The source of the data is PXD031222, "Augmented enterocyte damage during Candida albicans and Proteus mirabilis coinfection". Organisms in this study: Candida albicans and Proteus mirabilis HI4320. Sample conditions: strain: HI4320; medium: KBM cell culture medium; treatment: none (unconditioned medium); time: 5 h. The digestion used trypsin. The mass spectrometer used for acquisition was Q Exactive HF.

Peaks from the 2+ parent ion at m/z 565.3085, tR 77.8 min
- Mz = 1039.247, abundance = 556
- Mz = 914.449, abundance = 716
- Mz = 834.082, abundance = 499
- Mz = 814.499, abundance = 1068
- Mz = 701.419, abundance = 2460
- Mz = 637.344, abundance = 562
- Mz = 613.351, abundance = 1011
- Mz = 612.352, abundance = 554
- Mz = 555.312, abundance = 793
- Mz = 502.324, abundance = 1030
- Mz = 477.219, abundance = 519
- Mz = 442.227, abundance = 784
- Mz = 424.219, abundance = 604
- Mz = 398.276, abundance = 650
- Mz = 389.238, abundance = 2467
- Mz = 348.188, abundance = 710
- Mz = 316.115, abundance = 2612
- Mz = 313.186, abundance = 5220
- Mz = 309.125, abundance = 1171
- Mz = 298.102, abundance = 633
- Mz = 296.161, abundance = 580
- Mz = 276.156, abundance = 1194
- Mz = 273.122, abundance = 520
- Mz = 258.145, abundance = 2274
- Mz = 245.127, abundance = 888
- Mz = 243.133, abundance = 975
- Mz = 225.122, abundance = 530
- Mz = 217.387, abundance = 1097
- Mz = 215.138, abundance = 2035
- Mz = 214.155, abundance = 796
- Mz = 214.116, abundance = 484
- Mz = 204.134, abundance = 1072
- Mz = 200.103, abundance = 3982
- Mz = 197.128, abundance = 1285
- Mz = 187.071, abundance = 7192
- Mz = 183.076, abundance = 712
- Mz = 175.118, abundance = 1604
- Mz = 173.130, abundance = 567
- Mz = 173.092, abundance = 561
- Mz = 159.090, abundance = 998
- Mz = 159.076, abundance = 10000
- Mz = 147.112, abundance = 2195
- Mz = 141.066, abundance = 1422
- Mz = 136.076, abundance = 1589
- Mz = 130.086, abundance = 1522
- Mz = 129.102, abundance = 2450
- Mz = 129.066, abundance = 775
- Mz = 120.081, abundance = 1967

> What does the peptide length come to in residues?
A total of 10 residues.

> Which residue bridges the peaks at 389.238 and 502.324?
The peaks are 113.086 apart, matching leucine or isoleucine (L/I) with residue mass 113.084.

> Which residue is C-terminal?
K, lysine.

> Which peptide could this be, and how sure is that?
* DAELAQIIEK, 99%

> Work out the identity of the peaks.
129.102 y1-H2O
130.086 y1-NH3
147.112 y1
159.076 a2
187.071 b2
200.103 internal-AQ
215.138 internal-EL-CO
225.122 internal-EL-H2O
243.133 internal-EL
258.145 y2-H2O
276.156 y2
298.102 b3-H2O
313.186 internal-LAQ
316.115 b3
389.238 y3
442.227 internal-ELAQ
502.324 y4
613.351 y5-NH3
701.419 y6
814.499 y7

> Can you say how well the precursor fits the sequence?
The calculated m/z is 565.3086, so the error is -0.2 ppm.

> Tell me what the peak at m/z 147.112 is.
The ion at m/z 147.112 is y1, corresponding to the last residue (K), charge 1+.

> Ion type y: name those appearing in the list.
y1, y2, y3, y4, y6 and y7.

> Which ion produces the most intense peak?
For m/z 159.076, the assignment is a2: the first 2 residues (DA), charge 1+, minus CO.